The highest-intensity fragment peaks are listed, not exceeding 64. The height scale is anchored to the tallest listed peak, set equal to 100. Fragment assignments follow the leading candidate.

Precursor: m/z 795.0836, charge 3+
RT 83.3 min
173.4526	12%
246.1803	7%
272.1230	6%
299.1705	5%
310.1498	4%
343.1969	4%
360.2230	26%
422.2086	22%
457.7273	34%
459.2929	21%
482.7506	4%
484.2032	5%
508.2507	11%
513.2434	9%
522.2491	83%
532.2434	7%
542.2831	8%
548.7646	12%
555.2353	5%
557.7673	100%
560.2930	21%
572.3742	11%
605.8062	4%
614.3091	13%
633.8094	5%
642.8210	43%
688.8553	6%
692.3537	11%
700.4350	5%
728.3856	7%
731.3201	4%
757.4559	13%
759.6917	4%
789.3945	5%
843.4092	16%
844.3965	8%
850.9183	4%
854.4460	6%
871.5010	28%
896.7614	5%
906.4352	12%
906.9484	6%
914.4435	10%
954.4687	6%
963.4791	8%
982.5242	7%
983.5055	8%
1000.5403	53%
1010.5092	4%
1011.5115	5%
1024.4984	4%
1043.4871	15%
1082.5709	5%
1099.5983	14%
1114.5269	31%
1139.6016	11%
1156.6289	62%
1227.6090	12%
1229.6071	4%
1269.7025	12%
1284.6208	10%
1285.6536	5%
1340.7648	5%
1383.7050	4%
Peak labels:
y2 +VK 246.1803
y3 +N 360.2230
y4 +V 459.2929
y5 +I 572.3742
y6 +Q 700.4350
y7 +G 757.4559
y8 +N 871.5010
y9 +E 1000.5403
y10 +V 1099.5983
y11 +G 1156.6289
y12 +L 1269.7025
y13 +A 1340.7648
b5 560.2930
b7 +PA 728.3856
b8 +D 843.4092
b8(2+) 422.2086
b9 +A 914.4435
b9(2+) 457.7273
b10 +E 1043.4871
b10(2+) 522.2491
b11 +A 1114.5269
b11(2+) 557.7673
b12 +L 1227.6090
b12(2+) 614.3091
b13 +G 1284.6208
b13(2+) 642.8210
b14 +V 1383.7050
b14(2+) 692.3537
b18(2+) 906.4352
y3-NH3 343.1969
y9-H2O 982.5242
y9-NH3 983.5055
y10-NH3 1082.5709
y11-NH3 1139.6016
b5-H2O 542.2831
b10-H2O(2+) 513.2434
b11-H2O(2+) 548.7646
b13-H2O(2+) 633.8094
b19-NH3(2+) 954.4687
internal AEA 272.1230
internal GQI 299.1705
internal HAT 310.1498
internal PADAE 484.2032
ID: HIHATPADAEALGVENGQIVNVK, near certain, 99%
Modified residues: none
Elemental formula: C103H167N31O34
Precursor error: -0.1 ppm
Share of listed intensity explained: 87%
Bond coverage: 16 of 22
Protein's organism: [Clostridium] asparagiforme
Measured neutral mass: 2382.229 Da

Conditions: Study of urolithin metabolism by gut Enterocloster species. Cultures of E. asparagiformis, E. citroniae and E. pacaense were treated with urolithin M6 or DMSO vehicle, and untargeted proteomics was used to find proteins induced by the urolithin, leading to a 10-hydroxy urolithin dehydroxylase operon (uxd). Recorded for this sample: material: cell lysate; treatment: vehicle (DMSO); time: 4 h. For digestion, trypsin was used. The experiment used Orbitrap Fusion as its mass spectrometer.